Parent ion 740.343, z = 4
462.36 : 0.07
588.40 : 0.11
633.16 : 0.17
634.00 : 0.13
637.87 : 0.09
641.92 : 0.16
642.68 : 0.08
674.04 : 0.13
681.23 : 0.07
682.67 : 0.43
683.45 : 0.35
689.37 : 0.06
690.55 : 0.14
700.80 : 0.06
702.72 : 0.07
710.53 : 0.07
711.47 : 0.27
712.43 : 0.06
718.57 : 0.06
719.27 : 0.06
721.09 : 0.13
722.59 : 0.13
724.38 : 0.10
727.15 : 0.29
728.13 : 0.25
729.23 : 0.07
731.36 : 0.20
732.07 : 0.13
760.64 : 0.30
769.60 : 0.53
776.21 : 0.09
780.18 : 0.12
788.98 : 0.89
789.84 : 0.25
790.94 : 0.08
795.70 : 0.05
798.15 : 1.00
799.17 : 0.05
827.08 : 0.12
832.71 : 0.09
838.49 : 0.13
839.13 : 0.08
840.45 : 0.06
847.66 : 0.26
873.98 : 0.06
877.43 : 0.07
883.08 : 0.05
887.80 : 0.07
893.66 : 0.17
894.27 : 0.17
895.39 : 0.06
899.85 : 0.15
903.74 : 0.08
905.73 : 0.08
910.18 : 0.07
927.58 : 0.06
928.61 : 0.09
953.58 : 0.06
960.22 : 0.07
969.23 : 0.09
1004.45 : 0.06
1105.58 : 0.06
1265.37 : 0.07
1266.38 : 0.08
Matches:
1. MMTVNGLFGAGDAVGGTPHAFSSGSFTEGR (99%)
PTMs: none
Elemental formula: C127H192N36O42S2
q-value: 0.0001
Observed mass: 2957.343 Da
Assignments: 462.36 [y4] | 641.92 [y12 2+] | 690.55 [y13 2+] | 711.47 [b15 2+] | 769.60 [y15 2+] | 788.98 [y16-H2O 2+ or y25-H2O 3+] | 798.15 [y16 2+] | 840.45 [y8] | 847.66 [y17 2+] | 877.43 [b8-NH3] | 883.08 [y18 2+] | 894.27 [b8] | 895.39 [b8 iso1] | 927.58 [y9] | 969.23 [y20 2+]

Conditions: Species listed for the study: Bathymodiolus thermophilus and Bathymodiolus azoricus. Sample details: material: gill tissue. Protease for the digest: trypsin. Low-resolution MS/MS; allow 0.5 m/z on fragment masses.